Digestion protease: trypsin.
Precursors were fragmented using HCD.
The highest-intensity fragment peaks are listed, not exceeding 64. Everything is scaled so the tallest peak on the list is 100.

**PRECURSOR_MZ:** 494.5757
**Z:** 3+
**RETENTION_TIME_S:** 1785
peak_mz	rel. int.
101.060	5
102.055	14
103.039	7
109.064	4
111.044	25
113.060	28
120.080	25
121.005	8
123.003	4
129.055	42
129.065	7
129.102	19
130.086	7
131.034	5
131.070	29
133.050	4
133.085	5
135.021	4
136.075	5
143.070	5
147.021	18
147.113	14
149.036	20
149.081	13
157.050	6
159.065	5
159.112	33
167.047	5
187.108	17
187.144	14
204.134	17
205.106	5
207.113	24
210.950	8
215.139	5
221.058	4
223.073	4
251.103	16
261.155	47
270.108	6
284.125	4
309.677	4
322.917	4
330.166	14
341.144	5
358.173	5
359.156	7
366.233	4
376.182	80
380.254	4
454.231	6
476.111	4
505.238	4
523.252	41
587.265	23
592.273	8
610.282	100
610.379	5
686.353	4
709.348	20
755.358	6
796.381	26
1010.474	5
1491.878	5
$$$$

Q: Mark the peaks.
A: Imm-E 102.055, Imm-F 120.080, b2 129.065, y1-18 129.102, y1-17 130.086, y1 147.113, y2-17 187.108, TL-28 internal 187.144, y2 204.134, TL internal 215.139, y3 261.155, TLD internal 330.166, b4-18 341.144, y4-18 358.173, b4 359.156, y4 376.182, b5-18 454.231, y5 523.252, b6 587.265, y6-18 592.273, y6 610.282, y7 709.348, b8-18 755.358, y8 796.381, y10 1010.474

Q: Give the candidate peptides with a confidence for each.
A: {"AGETLDVSVSFN(deam)GGK": "firm"}

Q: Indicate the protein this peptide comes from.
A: Anthrax toxin receptor 2 (ANTXR2, P58335), residues 287 to 301.

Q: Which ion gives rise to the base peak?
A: At m/z 610.282 the ion is y6, which denotes the last 6 residues (SFNGGK), charge 1+.